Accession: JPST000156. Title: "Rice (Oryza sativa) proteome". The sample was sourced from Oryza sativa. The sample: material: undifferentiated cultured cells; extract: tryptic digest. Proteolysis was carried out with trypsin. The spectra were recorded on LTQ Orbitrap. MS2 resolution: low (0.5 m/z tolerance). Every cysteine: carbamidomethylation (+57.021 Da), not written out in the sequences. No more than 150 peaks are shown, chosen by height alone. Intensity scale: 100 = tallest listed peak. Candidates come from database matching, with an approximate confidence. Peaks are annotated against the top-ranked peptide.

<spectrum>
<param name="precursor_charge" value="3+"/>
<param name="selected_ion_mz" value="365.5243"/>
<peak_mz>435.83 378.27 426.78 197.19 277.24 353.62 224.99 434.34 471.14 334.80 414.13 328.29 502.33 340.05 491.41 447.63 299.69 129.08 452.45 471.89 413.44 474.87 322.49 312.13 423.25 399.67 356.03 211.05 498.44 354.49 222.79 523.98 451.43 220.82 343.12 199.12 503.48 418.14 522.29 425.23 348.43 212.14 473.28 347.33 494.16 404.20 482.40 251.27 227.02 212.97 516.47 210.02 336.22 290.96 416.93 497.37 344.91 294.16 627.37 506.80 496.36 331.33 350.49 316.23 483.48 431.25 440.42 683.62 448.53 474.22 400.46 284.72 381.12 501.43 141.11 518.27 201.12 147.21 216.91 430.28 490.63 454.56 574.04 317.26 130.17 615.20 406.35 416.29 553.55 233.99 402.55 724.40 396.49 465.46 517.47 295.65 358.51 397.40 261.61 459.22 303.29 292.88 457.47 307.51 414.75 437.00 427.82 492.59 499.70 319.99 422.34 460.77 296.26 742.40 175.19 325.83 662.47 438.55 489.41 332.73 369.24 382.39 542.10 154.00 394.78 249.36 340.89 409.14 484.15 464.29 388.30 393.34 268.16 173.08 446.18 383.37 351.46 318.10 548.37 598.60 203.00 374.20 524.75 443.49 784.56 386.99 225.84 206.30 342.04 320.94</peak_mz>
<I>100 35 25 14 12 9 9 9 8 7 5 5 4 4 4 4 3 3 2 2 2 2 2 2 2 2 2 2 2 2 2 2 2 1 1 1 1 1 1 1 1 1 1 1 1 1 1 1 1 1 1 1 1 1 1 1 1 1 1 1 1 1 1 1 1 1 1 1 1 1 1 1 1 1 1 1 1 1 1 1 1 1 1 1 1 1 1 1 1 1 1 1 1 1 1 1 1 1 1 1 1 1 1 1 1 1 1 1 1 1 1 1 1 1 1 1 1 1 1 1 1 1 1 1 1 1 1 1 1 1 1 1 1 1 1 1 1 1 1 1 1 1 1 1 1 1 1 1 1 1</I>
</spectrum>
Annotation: 435.83 y7(2+), 378.27 y6(2+), 426.78 y7-H2O(2+) or b4, 197.19 a2, 277.24 y4(2+), 224.99 b2, 334.80 y5(2+), 328.29 b6(2+), 340.05 b3, 129.08 y1-H2O, 474.87 b8(2+), 312.13 a3
Leading candidate: (-17.03)-QLDSDIHRK
Est. probability: 0.99
Chemical formula: C46H75N15O16
Theoretical neutral mass: 1093.5516 Da
Precursor error: -0.5 ppm
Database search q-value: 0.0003